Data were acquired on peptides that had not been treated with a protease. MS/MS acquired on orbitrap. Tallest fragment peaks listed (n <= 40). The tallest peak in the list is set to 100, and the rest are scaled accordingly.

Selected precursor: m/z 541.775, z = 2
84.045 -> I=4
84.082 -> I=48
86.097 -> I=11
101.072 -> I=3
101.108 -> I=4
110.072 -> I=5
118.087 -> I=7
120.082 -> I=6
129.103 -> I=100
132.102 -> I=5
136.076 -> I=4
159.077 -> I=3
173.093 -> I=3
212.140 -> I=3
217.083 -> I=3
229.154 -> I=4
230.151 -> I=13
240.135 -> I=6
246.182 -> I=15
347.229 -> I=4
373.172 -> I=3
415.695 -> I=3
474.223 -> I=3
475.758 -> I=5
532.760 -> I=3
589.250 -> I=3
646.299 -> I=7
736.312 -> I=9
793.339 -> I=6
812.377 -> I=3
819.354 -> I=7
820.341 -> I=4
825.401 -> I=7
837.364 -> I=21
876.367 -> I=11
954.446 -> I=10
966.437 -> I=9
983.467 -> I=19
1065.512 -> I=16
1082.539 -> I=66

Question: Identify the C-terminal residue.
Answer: Residue: valine (V).

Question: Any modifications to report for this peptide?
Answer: No modification to report.

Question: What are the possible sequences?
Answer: KEDSEFTKV
Est. probability: 99%
Close rivals: none

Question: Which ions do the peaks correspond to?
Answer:
84.045,imm E-H2O
84.082,imm K-NH3
101.108,a1
118.087,y1
120.082,imm F
229.154,y2-NH3
230.151,a2
240.135,b2-H2O
246.182,y2
347.229,y3
373.172,b3
474.223,b8-H2O++
589.250,b5
736.312,b6
819.354,b7-H2O
820.341,b7-NH3
825.401,y7
837.364,b7
954.446,y8
1082.539,p

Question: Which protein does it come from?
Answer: Remodeling and spacing factor 1 (RSF1, Q96T23), residues 670 to 678.

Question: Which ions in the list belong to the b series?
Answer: b3, b5, b6 and b7.

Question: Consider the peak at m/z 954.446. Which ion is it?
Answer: It is y8 at m/z 954.446: the last 8 residues (EDSEFTKV), charge 1+.

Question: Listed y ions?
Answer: y1, y2, y3, y7 and y8.